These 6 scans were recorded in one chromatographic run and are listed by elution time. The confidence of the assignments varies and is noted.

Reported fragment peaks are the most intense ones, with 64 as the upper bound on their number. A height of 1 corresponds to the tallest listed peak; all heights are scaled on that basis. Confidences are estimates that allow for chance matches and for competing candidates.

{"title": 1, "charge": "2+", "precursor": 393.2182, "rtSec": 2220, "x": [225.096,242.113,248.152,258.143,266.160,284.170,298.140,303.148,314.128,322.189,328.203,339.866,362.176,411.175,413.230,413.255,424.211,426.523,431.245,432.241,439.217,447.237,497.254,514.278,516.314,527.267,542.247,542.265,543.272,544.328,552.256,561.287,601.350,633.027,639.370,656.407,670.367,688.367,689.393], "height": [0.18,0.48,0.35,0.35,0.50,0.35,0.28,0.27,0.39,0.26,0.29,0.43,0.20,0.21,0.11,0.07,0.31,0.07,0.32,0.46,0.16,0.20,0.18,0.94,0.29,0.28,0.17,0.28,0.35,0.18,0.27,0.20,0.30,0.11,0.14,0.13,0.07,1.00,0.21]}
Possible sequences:
  PSGIFHK (very high, 99%)
Fragment annotation:
* 284.170 = y2
* 431.245 = y3
* 544.328 = y4
* 601.350 = y5
* 688.367 = y6
* 242.113 = b3
* 266.160 = y2-H2O
* 413.230 = y3-H2O
* 670.367 = y6-H2O
* 258.143 = int. SGI

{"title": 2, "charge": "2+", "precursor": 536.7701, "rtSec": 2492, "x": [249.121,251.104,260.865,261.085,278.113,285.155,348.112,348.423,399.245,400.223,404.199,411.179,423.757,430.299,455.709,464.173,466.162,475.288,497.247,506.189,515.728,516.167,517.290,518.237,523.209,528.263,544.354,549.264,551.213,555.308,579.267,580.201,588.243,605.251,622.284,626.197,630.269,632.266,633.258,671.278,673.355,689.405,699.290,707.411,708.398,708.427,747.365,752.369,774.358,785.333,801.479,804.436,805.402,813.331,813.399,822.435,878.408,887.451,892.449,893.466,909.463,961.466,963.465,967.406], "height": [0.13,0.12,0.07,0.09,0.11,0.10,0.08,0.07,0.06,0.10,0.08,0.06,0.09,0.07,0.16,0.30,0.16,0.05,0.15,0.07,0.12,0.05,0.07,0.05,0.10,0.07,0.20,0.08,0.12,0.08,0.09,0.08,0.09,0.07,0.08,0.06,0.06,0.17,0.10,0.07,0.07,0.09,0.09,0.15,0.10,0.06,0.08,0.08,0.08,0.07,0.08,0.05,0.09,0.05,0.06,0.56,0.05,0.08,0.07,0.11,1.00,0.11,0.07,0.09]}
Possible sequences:
  YSDYNAVIK (very high, 99%)
Fragment annotation:
* 430.299 = y4
* 544.354 = y5
* 707.411 = y6
* 822.435 = y7
* 909.463 = y8
* 251.104 = b2
* 813.331 = b7
* 804.436 = y7-H2O
* 805.402 = y7-NH3
* 892.449 = y8-NH3
* 348.112 = b3-H2O
* 626.197 = b5-NH3
* 528.263 = precursor-NH3++
* 285.155 = int. NAV

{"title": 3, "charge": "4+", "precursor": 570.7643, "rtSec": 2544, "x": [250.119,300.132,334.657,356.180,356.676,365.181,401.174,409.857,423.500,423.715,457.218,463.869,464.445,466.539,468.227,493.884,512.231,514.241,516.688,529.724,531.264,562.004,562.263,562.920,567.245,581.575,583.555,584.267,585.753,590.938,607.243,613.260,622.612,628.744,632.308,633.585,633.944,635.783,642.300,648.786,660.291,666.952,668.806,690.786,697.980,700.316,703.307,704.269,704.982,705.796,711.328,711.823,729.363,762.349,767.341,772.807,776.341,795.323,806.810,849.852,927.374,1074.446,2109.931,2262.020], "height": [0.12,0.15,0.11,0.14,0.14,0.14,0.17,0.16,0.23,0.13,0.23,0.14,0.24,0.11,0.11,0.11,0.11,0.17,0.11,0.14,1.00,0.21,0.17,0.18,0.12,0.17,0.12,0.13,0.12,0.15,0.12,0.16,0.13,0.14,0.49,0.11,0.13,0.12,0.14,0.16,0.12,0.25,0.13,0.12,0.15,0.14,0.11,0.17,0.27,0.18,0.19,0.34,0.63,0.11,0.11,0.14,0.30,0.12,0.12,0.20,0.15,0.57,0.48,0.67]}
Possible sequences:
  GLIVHQGTDDFTTQPTGNAGGR and a calcium ion in place of two protons (+37.947 Da), position not fixed by the fragments (low, 40%)
Fragment annotation:
* 531.264 = y6
* 632.308 = y7
* 729.363 = y8
* 365.181 = y8++
* 2109.931 = y20
* 1074.446 = b10
* 776.341 = b14++
* 457.218 = y5-NH3
* 514.241 = y6-NH3
* 356.180 = y8-H2O++
* 356.676 = y8-NH3++
* 703.307 = b13-H2O++
* 767.341 = b14-H2O++
* 300.132 = int. GNAG

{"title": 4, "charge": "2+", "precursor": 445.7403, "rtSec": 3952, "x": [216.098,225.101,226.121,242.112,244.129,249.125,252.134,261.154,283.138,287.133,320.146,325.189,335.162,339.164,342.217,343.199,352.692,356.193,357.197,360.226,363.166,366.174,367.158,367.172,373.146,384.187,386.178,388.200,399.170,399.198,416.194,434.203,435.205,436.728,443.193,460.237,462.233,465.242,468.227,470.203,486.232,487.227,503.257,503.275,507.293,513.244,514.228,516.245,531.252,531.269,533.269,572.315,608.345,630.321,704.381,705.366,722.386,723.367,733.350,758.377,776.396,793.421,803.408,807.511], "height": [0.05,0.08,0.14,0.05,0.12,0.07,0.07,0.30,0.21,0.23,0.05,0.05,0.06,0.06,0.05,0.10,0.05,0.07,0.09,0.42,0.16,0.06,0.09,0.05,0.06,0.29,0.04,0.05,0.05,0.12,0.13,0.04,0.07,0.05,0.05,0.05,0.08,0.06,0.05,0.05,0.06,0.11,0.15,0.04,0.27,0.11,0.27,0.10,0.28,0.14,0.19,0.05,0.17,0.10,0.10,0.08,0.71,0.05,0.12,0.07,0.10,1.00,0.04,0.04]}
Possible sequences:
  PANTFVNK (very high, 99%)
Fragment annotation:
* 261.154 = y2
* 360.226 = y3
* 507.293 = y4
* 608.345 = y5
* 722.386 = y6
* 793.421 = y7
* 283.138 = b3
* 384.187 = b4
* 531.252 = b5
* 630.321 = b6
* 244.129 = y2-NH3
* 343.199 = y3-NH3
* 704.381 = y6-H2O
* 705.366 = y6-NH3
* 352.692 = y6-H2O++
* 776.396 = y7-NH3
* 366.174 = b4-H2O
* 367.158 = b4-NH3
* 513.244 = b5-H2O
* 514.228 = b5-NH3
* 356.193 = a4
* 503.257 = a5
* 436.728 = precursor-H2O++
* 216.098 = int. NT
* 249.125 = int. TF
* 287.133 = int. ANT
* 363.166 = int. NTF
* 434.203 = int. ANTF
* 462.233 = int. NTFV

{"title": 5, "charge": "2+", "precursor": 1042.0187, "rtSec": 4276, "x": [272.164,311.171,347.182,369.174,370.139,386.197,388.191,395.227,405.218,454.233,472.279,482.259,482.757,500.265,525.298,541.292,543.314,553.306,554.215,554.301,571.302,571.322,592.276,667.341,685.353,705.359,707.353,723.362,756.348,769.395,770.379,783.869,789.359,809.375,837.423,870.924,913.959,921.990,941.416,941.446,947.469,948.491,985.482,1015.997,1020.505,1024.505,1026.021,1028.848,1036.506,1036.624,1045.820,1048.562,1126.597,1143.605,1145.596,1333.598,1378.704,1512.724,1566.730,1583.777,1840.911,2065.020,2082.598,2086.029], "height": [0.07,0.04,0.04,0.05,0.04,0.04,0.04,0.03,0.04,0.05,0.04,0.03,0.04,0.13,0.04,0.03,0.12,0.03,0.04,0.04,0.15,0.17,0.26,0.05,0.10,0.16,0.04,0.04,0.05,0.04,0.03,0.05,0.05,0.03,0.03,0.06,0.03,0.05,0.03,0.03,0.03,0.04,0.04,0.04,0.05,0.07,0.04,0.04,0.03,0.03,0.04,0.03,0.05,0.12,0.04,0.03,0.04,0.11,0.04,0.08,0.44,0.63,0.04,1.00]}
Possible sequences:
  IETGVANT(-h2o)GDPVEIIGMGAEK (very low, 25%)
  IETGVANTGD(-h2o)PVEIIGMGAEK (very low, 15%)
Fragment annotation for the leading candidate:
* 592.276 = y6
* 705.359 = y7
* 947.469 = y9
* 1143.605 = y11
* 1512.724 = y15
* 1583.777 = y16
* 1840.911 = y19
* 985.482 = y20++
* 500.265 = b5
* 571.302 = b6
* 685.353 = b7
* 1378.704 = b14
* 386.197 = y4-H2O
* 1126.597 = y11-NH3
* 1566.730 = y16-NH3
* 783.869 = y16-NH3++
* 482.259 = b5-H2O
* 553.306 = b6-H2O
* 667.341 = b7-H2O
* 472.279 = a5
* 543.314 = a6
* 369.174 = int. GDPV

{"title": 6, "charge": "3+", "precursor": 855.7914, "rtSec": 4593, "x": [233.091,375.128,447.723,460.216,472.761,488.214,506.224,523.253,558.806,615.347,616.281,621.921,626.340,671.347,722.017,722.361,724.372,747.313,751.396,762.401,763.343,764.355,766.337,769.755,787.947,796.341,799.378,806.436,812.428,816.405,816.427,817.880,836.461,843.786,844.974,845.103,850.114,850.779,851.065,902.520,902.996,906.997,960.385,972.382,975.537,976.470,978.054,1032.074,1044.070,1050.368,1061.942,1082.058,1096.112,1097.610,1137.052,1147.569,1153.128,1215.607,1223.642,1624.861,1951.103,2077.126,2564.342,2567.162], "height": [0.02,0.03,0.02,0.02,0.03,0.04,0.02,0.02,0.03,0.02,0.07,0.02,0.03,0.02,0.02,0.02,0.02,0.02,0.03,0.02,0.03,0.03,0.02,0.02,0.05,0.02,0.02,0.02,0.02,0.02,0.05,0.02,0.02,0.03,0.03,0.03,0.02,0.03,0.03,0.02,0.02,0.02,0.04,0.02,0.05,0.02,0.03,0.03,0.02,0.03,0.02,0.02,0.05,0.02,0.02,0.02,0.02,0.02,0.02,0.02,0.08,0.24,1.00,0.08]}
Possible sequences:
  MENLQFIDPLLHGIKPIEN(deam)NTK (low, 45%)
  MENLQFIDPLLHGIKPIENN(deam)TK (low, 40%)
Fragment annotation for the leading candidate:
* 816.405 = y7
* 472.761 = y8++
* 626.340 = y11++
* 787.947 = y14++
* 975.537 = y17++
* 1096.112 = y19++
* 1153.128 = y20++
* 375.128 = b3
* 488.214 = b4
* 616.281 = b5
* 763.343 = b6
* 799.378 = y7-NH3
* 836.461 = y15-H2O++
* 233.091 = a2
* 850.114 = precursor-NH3+++

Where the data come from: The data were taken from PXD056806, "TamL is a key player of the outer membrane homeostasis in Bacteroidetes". The origin of the sample is Flavobacterium johnsoniae. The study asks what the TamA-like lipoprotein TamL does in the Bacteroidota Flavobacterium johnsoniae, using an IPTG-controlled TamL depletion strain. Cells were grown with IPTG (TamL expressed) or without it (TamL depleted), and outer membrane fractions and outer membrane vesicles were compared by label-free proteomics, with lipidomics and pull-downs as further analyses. Sample conditions: medium: CYE medium. Enzyme: trypsin. Measurements were performed with timsTOF Pro as the instrument.